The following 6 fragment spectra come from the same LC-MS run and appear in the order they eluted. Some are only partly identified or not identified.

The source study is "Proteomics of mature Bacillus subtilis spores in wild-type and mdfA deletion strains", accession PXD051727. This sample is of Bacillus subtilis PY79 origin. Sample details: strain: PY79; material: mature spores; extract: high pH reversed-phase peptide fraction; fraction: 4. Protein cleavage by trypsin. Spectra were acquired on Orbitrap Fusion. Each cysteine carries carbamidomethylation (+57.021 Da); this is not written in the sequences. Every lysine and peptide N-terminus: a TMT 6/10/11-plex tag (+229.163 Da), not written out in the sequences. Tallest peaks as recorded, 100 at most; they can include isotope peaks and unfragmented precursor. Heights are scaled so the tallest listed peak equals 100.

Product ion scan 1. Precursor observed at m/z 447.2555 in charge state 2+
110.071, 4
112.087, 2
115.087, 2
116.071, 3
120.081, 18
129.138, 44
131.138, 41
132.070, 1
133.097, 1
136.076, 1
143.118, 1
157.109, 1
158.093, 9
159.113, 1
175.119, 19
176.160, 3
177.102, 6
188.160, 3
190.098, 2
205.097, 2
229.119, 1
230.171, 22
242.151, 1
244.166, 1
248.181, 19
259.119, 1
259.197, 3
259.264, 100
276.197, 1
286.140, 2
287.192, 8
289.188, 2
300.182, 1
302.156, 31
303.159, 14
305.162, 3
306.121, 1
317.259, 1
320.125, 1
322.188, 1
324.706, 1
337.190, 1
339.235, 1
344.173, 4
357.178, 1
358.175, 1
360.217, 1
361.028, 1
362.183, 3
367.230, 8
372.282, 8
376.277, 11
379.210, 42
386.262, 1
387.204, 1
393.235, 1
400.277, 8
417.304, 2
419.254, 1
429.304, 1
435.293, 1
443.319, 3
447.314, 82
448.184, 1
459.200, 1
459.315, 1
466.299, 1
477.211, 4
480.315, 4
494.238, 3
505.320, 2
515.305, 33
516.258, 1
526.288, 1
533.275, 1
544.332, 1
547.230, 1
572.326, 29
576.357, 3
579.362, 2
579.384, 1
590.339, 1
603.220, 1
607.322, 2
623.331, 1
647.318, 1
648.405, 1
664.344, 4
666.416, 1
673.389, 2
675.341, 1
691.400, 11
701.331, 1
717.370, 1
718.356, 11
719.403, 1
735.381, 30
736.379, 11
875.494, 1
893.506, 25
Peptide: no peptide assigned

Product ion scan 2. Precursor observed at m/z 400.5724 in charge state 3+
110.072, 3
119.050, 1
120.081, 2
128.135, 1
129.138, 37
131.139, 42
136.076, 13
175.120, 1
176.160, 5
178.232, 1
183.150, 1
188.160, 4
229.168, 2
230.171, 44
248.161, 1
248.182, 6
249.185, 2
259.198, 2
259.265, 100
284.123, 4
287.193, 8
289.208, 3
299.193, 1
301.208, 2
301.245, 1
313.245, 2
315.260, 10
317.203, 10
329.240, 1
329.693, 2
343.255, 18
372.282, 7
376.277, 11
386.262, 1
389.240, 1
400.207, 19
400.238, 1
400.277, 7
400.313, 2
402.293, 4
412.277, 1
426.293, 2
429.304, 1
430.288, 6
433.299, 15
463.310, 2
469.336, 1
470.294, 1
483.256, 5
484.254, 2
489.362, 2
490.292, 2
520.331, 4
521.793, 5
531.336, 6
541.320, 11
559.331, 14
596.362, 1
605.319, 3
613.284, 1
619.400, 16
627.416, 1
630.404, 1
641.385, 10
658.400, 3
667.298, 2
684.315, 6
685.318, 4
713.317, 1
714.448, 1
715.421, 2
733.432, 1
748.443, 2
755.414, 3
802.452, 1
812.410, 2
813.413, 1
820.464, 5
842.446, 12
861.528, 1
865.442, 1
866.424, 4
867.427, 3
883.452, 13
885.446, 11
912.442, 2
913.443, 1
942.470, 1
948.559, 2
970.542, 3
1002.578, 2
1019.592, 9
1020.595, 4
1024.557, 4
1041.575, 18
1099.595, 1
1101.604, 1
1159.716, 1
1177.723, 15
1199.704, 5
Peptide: ISSYSGK
Chance of being right: 0.65
Assignments:
- 128.14: tag reporter
- 129.14: tag reporter
- 131.14: tag reporter
- 136.08: imm(Y)
- 230.17: tag ion
- 315.26: a1
- 343.26: b1
- 376.28: y1
- 402.29: a2
- 412.28: b2-H2O
- 430.29: b2
- 433.30: y2
- 520.33: y3
- 1199.70: parent

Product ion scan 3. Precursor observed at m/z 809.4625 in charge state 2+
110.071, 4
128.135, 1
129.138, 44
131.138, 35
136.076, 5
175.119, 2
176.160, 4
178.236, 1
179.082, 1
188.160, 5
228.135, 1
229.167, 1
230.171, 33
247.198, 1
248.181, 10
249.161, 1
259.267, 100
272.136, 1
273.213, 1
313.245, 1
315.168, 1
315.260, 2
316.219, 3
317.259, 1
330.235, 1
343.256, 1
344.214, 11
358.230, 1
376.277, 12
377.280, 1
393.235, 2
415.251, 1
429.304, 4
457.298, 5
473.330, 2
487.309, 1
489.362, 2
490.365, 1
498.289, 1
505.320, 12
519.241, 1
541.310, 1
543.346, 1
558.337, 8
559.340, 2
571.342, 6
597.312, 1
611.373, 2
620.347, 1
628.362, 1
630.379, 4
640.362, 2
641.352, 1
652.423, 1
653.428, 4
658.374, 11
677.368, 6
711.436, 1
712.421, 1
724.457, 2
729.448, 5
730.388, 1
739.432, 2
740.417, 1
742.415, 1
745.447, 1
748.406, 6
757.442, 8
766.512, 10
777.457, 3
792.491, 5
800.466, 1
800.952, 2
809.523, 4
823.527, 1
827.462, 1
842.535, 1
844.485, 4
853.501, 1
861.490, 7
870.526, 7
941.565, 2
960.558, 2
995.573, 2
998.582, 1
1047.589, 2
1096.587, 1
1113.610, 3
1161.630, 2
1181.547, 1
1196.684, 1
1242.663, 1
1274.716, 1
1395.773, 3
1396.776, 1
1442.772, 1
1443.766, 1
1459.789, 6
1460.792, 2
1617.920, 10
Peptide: DGEILLNEEK
Chance of being right: 0.65
Assignments:
- 128.14: tag reporter
- 129.14: tag reporter
- 131.14: tag reporter
- 230.17: tag ion
- 376.28: y1
- 377.28: y1 iso1
- 487.31: y2-H2O
- 505.32: y2
- 628.36: y9-H2O^2+
- 730.39: y4-H2O
- 748.41: y4
- 800.95: parent-NH3^2+
- 861.49: y5
- 1113.61: b8
- 1617.92: parent

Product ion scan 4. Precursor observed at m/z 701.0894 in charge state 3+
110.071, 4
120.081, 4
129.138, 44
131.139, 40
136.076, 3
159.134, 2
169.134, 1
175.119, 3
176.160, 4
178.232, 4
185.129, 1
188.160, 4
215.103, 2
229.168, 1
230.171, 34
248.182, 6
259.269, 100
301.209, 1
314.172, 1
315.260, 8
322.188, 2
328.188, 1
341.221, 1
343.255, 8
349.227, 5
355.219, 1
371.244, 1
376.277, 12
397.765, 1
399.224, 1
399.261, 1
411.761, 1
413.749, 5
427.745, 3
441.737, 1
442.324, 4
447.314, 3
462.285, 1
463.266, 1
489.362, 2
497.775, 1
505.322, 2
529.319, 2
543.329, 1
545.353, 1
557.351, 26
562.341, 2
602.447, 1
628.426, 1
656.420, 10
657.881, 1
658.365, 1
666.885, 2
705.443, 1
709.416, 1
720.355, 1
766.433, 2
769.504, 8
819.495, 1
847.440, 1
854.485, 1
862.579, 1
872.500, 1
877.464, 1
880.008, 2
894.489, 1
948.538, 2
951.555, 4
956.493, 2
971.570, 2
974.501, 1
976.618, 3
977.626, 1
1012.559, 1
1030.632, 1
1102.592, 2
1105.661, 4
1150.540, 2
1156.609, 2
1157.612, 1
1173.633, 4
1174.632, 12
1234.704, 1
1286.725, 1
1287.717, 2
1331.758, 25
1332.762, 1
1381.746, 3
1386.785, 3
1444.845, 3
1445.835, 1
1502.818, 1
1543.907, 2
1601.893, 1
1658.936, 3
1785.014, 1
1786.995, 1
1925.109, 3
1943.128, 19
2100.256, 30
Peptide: no reliable match
A peptide near this m/z would explain some peaks: LVDVLPEENKEK [z=3] - y1 376.28, b2 442.32, b3 557.35, b4 656.42, b5 769.50, y3 862.58, y4 976.62, y5 1105.66, y6 1234.70, y7 1331.76, y8 1444.85, y9 1543.91, y10 1658.94

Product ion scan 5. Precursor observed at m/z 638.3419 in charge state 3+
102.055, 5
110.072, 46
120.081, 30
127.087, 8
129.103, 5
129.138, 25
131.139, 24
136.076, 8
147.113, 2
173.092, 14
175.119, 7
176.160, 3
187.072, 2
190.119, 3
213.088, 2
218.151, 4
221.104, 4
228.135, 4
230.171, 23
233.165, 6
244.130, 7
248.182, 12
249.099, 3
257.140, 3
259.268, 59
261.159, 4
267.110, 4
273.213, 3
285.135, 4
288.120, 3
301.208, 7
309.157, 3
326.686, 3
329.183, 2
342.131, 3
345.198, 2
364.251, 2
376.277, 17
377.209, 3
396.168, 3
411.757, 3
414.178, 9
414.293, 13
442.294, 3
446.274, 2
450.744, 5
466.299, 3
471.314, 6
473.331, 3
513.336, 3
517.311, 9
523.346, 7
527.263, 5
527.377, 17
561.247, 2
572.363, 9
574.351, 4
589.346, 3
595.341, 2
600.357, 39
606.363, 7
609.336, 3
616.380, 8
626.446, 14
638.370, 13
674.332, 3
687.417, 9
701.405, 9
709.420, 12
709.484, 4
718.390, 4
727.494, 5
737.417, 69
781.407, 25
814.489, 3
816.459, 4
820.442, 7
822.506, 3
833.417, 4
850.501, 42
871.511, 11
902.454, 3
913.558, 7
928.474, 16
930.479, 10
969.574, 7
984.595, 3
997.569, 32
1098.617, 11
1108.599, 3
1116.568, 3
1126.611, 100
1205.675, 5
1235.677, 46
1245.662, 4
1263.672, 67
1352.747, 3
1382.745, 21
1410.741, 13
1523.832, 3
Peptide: not identified

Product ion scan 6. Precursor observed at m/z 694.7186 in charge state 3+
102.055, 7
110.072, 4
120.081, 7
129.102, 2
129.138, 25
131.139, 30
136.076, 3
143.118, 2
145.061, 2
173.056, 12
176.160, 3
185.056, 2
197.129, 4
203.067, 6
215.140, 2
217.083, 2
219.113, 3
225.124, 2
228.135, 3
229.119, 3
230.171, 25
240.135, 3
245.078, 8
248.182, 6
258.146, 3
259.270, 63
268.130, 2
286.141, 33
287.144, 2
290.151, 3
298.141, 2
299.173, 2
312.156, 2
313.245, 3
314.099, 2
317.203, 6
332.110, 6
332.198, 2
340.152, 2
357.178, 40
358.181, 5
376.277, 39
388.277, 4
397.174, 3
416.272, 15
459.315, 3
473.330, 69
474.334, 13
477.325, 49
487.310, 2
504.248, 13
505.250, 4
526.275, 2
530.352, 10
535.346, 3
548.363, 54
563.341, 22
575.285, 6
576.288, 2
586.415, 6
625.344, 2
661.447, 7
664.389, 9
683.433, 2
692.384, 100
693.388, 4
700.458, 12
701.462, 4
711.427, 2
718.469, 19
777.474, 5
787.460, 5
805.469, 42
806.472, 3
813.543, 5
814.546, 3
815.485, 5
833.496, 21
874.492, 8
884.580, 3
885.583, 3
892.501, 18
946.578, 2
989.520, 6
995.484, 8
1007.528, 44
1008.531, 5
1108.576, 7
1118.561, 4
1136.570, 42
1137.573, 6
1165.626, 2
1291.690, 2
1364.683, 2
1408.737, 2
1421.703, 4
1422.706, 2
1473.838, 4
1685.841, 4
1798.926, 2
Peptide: SVFEISDEINGLATK selected as M+1
Chance of being right: 0.90
Share of listed intensity explained: 66%; Backbone bonds with an ion: 13 of 14
Assignments:
- 102.06: imm(E)
- 120.08: imm(F)
- 129.14: tag reporter
- 131.14: tag reporter
- 185.06: internal SD-H2O
- 203.07: internal SD
- 217.08: internal DE-CO
- 228.14: internal IN
- 230.17: tag ion
- 245.08: internal DE
- 314.10: internal SDE-H2O
- 317.20: b1
- 332.11: internal SDE
- 357.18: internal EIN
- 358.18: internal EIN iso1
- 376.28: y1
- 388.28: a2
- 416.27: b2
- 459.32: y2-H2O
- 477.33: y2
- 530.35: y3-H2O
- 535.35: a3
- 548.36: y3
- 563.34: b3
- 661.45: y4
- 664.39: a4
- 692.38: b4
- 693.39: b4 iso1
- 700.46: y5-H2O
- 701.46: y5-H2O iso1
- 718.47: y5
- 777.47: a5
- 787.46: b5-H2O
- 805.47: b5
- 806.47: b5 iso1
- 815.49: y6-NH3
- 874.49: b6-H2O
- 892.50: b6
- 989.52: b7-H2O
- 1007.53: b7
- 1008.53: b7 iso1
- 1108.58: a8
- 1118.56: b8-H2O
- 1136.57: b8
- 1137.57: b8 iso1